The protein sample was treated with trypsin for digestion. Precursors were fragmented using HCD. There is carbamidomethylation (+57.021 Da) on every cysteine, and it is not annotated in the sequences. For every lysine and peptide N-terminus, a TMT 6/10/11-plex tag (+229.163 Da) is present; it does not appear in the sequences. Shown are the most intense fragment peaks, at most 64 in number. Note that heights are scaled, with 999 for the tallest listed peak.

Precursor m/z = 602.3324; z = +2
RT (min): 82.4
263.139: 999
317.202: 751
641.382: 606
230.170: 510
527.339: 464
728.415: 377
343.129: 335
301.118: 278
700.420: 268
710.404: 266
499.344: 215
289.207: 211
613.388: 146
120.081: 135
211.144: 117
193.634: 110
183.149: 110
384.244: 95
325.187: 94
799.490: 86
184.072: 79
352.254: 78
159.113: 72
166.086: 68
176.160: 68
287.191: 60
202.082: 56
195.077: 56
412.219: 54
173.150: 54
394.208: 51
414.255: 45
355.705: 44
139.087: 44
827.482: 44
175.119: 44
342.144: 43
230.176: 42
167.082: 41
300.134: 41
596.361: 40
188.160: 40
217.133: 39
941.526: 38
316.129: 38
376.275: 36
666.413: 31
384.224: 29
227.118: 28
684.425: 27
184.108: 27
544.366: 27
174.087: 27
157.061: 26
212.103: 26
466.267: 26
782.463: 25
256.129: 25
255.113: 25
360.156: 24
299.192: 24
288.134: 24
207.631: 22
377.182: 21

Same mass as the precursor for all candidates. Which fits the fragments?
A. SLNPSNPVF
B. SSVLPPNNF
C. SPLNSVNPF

SPLNSVNPF, listed as C.

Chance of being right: 0.99
Labelled peaks: y2 263.139; b1 317.202; b4 641.382; intact tag 230.170; b3 527.339; b5 728.415; a5 700.420; b5-H2O 710.404; a3 499.344; a1 289.207; a4 613.388; imm(F) 120.081; internal PL 211.144; internal PL-CO 183.149; internal PLN 325.187; a6 799.490; internal NS-H2O 184.072; y1 166.086; internal NS 202.082; internal PLNS 412.219; b2 414.255; b6 827.482; b7 941.526; internal NP-CO 184.108; internal NS-CO 174.087; internal NP 212.103; y3-NH3 360.156; y3 377.182